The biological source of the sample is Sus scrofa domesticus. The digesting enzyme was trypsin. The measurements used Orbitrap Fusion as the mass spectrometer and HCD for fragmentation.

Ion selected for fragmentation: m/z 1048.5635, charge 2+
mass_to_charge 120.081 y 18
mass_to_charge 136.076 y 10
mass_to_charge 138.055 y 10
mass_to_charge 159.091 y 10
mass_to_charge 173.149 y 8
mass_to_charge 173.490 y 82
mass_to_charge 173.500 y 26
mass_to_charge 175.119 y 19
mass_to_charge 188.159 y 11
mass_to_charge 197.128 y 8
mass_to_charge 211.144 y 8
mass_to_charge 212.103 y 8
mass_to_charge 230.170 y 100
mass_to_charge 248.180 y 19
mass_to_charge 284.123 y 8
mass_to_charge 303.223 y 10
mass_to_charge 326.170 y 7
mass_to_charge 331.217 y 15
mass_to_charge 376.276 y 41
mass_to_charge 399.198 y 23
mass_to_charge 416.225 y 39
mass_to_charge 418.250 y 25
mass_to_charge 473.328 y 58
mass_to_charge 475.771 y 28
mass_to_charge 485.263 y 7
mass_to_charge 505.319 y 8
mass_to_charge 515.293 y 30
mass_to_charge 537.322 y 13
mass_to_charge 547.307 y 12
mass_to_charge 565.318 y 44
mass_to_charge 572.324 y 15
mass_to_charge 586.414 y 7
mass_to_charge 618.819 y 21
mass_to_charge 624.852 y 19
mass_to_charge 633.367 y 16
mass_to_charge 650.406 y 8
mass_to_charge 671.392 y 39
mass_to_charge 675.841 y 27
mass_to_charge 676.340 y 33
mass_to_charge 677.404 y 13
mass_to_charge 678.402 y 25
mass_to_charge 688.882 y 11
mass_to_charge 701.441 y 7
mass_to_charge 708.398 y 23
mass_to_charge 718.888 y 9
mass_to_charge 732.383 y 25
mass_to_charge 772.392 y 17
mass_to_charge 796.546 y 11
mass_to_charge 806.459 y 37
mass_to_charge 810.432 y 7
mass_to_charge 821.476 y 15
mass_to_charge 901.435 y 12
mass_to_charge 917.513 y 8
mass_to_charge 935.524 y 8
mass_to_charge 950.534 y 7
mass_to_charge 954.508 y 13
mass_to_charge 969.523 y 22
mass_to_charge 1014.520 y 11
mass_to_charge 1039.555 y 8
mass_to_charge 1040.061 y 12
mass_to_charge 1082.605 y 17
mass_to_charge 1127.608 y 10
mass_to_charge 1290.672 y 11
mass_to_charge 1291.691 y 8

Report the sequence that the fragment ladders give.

With a charge of 2+, the precursor at m/z 1048.5635 amounts to 2095.112 Da as a neutral molecule.

y series (read from the C-terminus; start 19.018, water plus a proton):
y1 175.119: +156.101 = R
y? 416.225: +241.106 = a gap that this step does not resolve
y? 515.293: +99.068 = V
y? 772.392: +257.099 = a gap consistent with A + W, or C(+57.02) + P, or E + Q
y? 901.435: +129.043 = E
y? 1014.520: +113.085 = L/I
y? 1127.608: +113.088 = L/I
y? 1290.672: +163.064 = Y
From the end of the y ladder to the whole peptide (MH+): 805.45 = a gap that this step does not resolve

b ladder (N-terminus first), start = proton (1.007):
b1 331.217: +330.210 = T with the terminal +229.16
b2 418.250: +87.033 = S
b3 565.318: +147.068 = F
b4 678.402: +113.084 = L/I
b5 806.459: +128.057 = Q
b6 969.523: +163.064 = Y
b7 1082.605: +113.082 = L/I

Combined: (tmt)-TSFLQYLLE(257.099 Da)V(241.106 Da)R. These steps give only the mass of each gap. Any L could be I.

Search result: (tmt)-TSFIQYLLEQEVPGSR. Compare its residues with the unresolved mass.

QE weighs 257.101, for the gap of 257.099.
PGS weighs 241.106, for the gap of 241.106.
Its calculated mass is 2095.115 Da, and the precursor gives 2095.112.

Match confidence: very high, 99%
Ions assigned:
ion	m/z
cleaved tag	230.170
b3	565.318
y4	416.225
b5	806.459
y5	515.293
b4	678.402
b2	418.250
y4-NH3	399.198
b6	969.523
y1	175.119
imm(F)	120.081
b7	1082.605
y7	772.392
b1	331.217
a3	537.322
parent-H2O²⁺ M+1	1040.061
b3-H2O	547.307
y8	901.435
y11	1290.672
y9	1014.520
a1	303.223
imm(Y)	136.076
y10	1127.608
a4	650.406
parent-H2O²⁺	1039.555
internal EVP	326.170